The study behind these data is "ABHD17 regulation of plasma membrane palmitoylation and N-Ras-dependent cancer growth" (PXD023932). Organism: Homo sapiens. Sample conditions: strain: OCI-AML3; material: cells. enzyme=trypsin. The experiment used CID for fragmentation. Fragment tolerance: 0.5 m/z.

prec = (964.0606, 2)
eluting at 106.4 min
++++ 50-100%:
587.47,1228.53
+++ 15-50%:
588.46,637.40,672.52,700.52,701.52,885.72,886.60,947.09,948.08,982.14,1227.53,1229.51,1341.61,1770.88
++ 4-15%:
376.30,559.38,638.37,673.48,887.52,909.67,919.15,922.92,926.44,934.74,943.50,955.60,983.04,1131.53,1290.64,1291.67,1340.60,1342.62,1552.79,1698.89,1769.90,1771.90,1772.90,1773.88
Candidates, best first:
- [+229.1629]-K[+229.1629]IPGFC[+57.0215]EGGFK[+229.1629], high, 99%
Modified residues: a TMT 6/10/11-plex tag on the N-terminus, a TMT 6/10/11-plex tag on K1, carbamidomethylation on C6 and a TMT 6/10/11-plex tag on K11
Explained intensity: 37%
Cleavages seen: 5 of 10
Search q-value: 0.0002
Species: Homo sapiens
Annotation:
376.30  y1
559.38  a1
587.47  b1
588.46  b1 M+1
637.40  y4
672.52  a2
700.52  b2
701.52  b2 M+1
926.44  y6
1227.53  y9
1290.64  b7
1340.60  y10